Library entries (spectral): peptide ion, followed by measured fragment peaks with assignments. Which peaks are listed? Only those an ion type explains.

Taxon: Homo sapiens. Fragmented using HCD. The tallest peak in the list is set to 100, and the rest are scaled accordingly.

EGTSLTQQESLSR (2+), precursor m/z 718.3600
175.120 : 11 "y1" | 187.146 : 6 "int. LT-CO" | 215.140 : 7 "int. LT" | 262.152 : 8 "y2" | 288.122 : 7 "b3" | 357.143 : 9 "b4-H2O" | 375.238 : 5 "y3" | 424.219 : 9 "y7++" | 462.271 : 20 "y4" | 488.235 : 9 "b5"
571.278 : 7 "b6-H2O" | 591.314 : 21 "y5" | 702.353 : 7 "y6-NH3" | 830.404 : 8 "y7-NH3" | 847.426 : 37 "y7" | 931.459 : 7 "y8-NH3" | 948.483 : 100 "y8" | 1061.572 : 21 "y9" | 1148.594 : 10 "y10"
Certainty: 0.99

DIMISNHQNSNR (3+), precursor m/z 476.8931
104.053 : 8 "imm M" | 110.072 : 8 "imm H" | 175.119 : 4 "y1" | 201.123 : 100 "a2" | 217.137 : 26 "int. IM-CO" | 229.118 : 15 "b2" | 245.131 : 4 "int. IM" | 376.194 : 2 "y3" | 378.180 : 10 "y6++" | 470.207 : 12 "y8-NH3++"
478.719 : 23 "y8++" | 490.238 : 13 "y4" | 526.259 : 3 "y9-H2O++" | 535.258 : 23 "y9++" | 592.267 : 8 "y10-NH3++" | 600.782 : 19 "y10++" | 618.298 : 22 "y5" | 755.351 : 13 "y6" | 869.396 : 3 "y7" | 939.397 : 4 "y8-NH3"
956.437 : 18 "y8"
Certainty: 0.99

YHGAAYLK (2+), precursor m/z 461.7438
110.072 : 24 "imm H" | 129.103 : 28 "y1-H2O" | 130.087 : 26 "y1-NH3" | 136.076 : 28 "imm Y" | 147.113 : 38 "y1" | 195.088 : 5 "int. HG" | 200.104 : 8 "int. GAA" | 242.186 : 3 "y2-H2O" | 260.198 : 22 "y2" | 266.125 : 3 "int. HGA"
273.135 : 29 "a2" | 301.130 : 84 "b2" | 306.146 : 2 "int. AAY" | 337.161 : 7 "int. HGAA" | 358.152 : 8 "b3" | 363.167 : 15 "int. GAAY" | 380.212 : 94 "y7++" | 423.260 : 7 "y3" | 452.737 : 3 "p-H2O++" | 453.233 : 4 "p-NH3++"
472.229 : 5 "a5" | 494.300 : 5 "y4" | 500.227 : 26 "b5" | 565.337 : 4 "y5" | 622.357 : 100 "y6" | 635.296 : 9 "a6" | 645.280 : 3 "b6-H2O" | 663.290 : 26 "b6" | 748.381 : 5 "a7" | 759.423 : 7 "y7"
776.374 : 7 "b7"
Certainty: 0.99

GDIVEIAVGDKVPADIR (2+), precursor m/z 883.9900
112.088 : 2 "imm R-NH3" | 141.103 : 2 "int. PA-CO" | 157.109 : 2 "y1-H2O" | 158.093 : 3 "y1-NH3" | 169.098 : 4 "int. PA" | 175.120 : 23 "y1" | 228.136 : 5 "int. AVG" | 229.119 : 3 "int. DI" | 286.142 : 12 "b3" | 288.204 : 100 "y2"
385.211 : 4 "b4" | 496.242 : 4 "b5-H2O" | 514.256 : 12 "b5" | 571.321 : 32 "y5" | 670.392 : 6 "y6" | 798.490 : 22 "y7" | 970.532 : 44 "y9" | 1069.609 : 14 "y10" | 1140.643 : 19 "y11" | 1196.673 : 6 "b12"
1253.739 : 7 "y12"
Certainty: 0.99

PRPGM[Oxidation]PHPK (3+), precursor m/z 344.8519
110.072 : 15 "imm H" | 129.103 : 33 "y1-H2O" | 130.086 : 10 "y1-NH3" | 147.113 : 24 "y1" | 204.621 : 8 "b4++" | 226.155 : 35 "y2-H2O" | 227.139 : 7 "y2-NH3" | 237.135 : 7 "b2-NH3" | 239.643 : 14 "y4++" | 244.166 : 100 "y2"
254.161 : 58 "b2" | 278.139 : 32 "b5++" | 302.116 : 7 "int. PGM[Oxidation]" | 311.182 : 4 "int. RPG" | 323.519 : 67 "p-CH4SO+++" | 339.178 : 5 "p-NH3+++" | 358.198 : 10 "y7-CH4SO++" | 390.197 : 14 "y7++" | 391.207 : 5 "b4-NH3" | 395.195 : 17 "b7++"
408.236 : 58 "b4" | 436.248 : 10 "y8-CH4SO++" | 468.249 : 8 "y8++" | 478.278 : 37 "y4" | 491.273 : 28 "b5-CH4SO" | 536.229 : 6 "int. PGM[Oxidation]PH" | 555.272 : 34 "b5" | 588.322 : 5 "b6-CH4SO" | 618.336 : 5 "y6-CH4SO" | 682.331 : 6 "y6"
725.381 : 4 "b7-CH4SO"
Certainty: 0.99